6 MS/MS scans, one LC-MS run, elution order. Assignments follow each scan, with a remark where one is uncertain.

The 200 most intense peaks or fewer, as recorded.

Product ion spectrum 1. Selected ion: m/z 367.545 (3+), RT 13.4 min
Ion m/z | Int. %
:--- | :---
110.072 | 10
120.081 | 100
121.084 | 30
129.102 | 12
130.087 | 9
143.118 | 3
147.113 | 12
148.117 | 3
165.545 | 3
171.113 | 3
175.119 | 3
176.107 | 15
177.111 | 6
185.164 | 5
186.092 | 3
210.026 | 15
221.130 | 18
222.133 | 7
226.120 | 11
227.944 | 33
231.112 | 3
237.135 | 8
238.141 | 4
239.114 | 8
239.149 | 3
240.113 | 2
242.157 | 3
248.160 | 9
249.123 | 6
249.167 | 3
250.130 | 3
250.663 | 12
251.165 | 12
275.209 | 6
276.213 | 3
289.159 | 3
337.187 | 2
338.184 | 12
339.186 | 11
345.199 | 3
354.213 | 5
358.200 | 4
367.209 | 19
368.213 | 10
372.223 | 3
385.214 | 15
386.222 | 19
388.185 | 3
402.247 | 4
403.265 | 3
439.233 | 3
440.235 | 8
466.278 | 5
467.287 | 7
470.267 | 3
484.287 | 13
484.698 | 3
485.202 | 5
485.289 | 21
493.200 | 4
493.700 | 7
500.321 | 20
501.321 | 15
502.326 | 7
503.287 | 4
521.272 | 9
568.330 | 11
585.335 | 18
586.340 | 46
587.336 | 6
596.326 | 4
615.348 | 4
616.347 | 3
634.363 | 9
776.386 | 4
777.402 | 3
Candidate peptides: none found

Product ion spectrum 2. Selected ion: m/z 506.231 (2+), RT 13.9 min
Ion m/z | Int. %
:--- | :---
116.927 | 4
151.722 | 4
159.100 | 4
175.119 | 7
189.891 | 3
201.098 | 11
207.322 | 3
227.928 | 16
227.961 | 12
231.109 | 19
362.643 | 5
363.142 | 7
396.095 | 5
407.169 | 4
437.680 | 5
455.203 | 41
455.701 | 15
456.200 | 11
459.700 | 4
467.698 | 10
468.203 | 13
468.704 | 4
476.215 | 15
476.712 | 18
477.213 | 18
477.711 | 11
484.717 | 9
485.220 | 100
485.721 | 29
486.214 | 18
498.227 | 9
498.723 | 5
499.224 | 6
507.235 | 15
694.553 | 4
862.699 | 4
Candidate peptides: unidentified

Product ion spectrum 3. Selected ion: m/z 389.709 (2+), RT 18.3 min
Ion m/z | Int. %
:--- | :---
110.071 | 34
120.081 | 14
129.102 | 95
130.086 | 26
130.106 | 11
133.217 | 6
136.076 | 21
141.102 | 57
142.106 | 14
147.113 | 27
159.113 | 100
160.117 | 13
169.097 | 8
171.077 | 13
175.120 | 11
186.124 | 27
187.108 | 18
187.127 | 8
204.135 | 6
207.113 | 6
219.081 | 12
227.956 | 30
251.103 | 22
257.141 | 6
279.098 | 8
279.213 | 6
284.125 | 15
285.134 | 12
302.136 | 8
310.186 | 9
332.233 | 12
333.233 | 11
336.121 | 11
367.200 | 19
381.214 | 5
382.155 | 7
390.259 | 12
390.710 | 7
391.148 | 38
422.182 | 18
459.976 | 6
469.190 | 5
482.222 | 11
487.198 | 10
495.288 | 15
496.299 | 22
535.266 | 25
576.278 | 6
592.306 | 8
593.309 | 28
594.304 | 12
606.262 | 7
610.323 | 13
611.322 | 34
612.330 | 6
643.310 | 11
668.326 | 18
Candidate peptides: unassigned

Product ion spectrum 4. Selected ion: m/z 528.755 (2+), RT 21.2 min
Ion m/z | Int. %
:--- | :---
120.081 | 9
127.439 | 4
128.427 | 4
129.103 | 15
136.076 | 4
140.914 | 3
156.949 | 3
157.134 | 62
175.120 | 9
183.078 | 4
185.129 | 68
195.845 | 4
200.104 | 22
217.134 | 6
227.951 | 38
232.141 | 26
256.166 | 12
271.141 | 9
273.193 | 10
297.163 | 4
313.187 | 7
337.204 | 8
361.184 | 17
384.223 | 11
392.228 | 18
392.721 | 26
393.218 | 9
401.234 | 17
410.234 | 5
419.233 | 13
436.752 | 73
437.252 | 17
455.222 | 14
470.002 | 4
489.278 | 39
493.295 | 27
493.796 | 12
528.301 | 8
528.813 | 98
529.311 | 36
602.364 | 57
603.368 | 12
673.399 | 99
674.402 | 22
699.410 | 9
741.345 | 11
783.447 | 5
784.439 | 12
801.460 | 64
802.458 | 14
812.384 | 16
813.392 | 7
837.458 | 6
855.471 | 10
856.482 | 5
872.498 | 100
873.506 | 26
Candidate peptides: no reliable match

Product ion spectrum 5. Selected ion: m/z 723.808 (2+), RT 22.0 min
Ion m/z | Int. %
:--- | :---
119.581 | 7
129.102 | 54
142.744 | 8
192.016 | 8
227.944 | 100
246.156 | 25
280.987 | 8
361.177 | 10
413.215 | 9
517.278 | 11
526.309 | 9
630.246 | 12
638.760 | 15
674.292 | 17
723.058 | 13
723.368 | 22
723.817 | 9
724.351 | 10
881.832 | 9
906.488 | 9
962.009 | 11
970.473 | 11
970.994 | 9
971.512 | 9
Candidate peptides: none found

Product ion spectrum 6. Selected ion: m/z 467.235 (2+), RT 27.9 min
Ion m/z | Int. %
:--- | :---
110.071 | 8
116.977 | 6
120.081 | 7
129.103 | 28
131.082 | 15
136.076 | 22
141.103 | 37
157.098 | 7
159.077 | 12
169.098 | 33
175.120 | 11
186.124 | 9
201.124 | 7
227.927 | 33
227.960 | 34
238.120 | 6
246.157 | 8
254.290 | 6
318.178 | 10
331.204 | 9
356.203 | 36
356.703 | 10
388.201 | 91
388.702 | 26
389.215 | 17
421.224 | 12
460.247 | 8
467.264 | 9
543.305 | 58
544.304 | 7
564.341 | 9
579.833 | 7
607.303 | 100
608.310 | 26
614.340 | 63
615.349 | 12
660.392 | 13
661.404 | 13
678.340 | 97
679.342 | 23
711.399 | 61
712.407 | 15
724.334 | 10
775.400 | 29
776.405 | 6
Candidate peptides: {"ASPAWM(ox)VR": "90%"}
Chemical formula: C41H64N12O11S
Fragment annotation: 175.12 -> y1 +R, 421.22 -> y3 +M(ox)V, 607.30 -> y4 +W, 678.34 -> y5 +A, 775.40 -> y6 +P, 388.20 -> y6 2+, 159.08 -> b2 +AS, 543.31 -> y4-CH4SO, 614.34 -> y5-CH4SO, 711.40 -> y6-CH4SO, 356.20 -> y6-CH4SO 2+, 238.12 -> b3-H2O, 131.08 -> a2, 141.10 -> int. PA-CO, 169.10 -> int. PA, 356.70 -> y6-CH4SO 2+ isotope, 388.70 -> y6 2+ isotope, 544.30 -> y4-CH4SO isotope, 608.31 -> y4 isotope, 615.35 -> y5-CH4SO isotope, 679.34 -> y5 isotope, 712.41 -> y6-CH4SO isotope, 776.41 -> y6 isotope

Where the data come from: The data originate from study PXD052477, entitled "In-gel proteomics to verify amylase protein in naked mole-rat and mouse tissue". Organisms in this study: Mus musculus and Heterocephalus glaber. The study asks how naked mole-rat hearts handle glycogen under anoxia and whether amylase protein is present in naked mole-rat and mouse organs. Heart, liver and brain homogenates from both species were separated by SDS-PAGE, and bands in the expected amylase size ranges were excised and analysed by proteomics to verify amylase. Sample details: extract: in-gel tryptic digest. The proteins underwent trypsin digestion. Instrument: Orbitrap Exploris 480; fragmentation: HCD.